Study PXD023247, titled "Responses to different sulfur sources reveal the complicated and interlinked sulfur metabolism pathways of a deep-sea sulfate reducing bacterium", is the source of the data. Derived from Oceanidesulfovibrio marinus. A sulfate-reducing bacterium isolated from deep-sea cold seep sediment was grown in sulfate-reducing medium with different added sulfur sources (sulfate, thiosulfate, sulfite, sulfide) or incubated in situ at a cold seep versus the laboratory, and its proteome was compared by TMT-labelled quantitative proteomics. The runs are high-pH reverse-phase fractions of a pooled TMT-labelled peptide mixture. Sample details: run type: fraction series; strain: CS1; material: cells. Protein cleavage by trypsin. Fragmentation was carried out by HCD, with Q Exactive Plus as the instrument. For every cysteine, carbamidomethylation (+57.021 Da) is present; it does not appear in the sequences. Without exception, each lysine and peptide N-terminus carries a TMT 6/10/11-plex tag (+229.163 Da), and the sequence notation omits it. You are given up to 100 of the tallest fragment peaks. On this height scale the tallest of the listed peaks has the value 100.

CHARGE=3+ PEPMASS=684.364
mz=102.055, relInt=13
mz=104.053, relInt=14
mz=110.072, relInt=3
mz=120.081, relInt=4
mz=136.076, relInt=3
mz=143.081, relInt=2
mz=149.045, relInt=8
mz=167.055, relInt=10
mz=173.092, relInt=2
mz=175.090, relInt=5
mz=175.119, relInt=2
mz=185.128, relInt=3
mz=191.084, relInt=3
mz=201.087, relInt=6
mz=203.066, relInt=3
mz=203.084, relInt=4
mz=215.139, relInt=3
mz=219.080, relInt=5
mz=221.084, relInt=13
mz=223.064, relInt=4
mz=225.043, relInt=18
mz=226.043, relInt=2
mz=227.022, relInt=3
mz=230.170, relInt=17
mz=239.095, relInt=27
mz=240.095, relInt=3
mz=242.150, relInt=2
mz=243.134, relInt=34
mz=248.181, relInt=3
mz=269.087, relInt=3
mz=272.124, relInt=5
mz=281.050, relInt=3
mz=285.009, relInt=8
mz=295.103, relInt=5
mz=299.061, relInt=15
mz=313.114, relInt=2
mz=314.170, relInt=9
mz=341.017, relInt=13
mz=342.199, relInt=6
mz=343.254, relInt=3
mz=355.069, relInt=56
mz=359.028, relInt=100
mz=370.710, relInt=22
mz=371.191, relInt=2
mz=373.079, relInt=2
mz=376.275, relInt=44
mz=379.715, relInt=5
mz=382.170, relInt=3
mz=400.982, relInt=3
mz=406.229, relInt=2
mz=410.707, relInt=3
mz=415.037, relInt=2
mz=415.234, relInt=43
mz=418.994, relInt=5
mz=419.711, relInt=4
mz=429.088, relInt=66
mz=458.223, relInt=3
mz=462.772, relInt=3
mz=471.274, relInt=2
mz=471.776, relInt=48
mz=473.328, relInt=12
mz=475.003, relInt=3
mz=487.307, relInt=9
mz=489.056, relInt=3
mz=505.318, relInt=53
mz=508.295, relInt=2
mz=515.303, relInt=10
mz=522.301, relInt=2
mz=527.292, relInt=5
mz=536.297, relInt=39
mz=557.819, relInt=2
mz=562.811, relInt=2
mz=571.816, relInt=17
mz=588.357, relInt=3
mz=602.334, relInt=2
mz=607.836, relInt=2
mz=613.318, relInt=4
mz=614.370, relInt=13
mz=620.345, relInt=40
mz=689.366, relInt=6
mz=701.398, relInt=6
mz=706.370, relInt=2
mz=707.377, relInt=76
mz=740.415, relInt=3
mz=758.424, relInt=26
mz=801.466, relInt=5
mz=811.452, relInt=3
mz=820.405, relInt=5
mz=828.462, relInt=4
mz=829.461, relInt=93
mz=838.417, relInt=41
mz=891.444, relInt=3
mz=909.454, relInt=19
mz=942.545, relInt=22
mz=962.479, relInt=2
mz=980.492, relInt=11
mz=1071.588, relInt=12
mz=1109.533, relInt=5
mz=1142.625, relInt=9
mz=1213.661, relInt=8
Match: LGDVSGALEAAMSDEK [secure, 99%]
Modifications: only the fixed ones; Theoretical neutral mass: 2050.0658 Da; Bond coverage: 14 of 15; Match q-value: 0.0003; From protein: Adenylosuccinate synthetase (purA, A0ABX6NJT5); Residues whose order the peaks leave open: G2-D3
Peak annotations:
y1+	376.275
y2+	505.318
y3+	620.345
y4+	707.377
y5+	838.417
y5++	419.711
y6+	909.454
y7+	980.492
y8+	1109.533
b1+	343.254
b3+	515.303
b4+	614.370
b5+	701.398
b6+	758.424
b7+	829.461
b8+	942.545
b9+	1071.588
b10+	1142.625
b11+	1213.661
y3-H2O+	602.334
y4-H2O+	689.366
y5-H2O+	820.405
y5-H2O++	410.707
y6-H2O+	891.444
y7-H2O+	962.479
b6-H2O+	740.415
b7-H2O+	811.452
a3+	487.307
a7+	801.466
internal AA	143.081
internal EA-CO	173.092
internal AM-CO	175.090
internal AL	185.128
internal MS-CO	191.084
internal EA	201.087
internal SD	203.066
internal AM	203.084
internal LE-CO	215.139
internal MS	219.080
internal GAL	242.150
internal LE	243.134
internal GDV	272.124
internal ALE	314.170
internal GALE	371.191
immonium E	102.055
immonium M	104.053
cleaved tag	230.170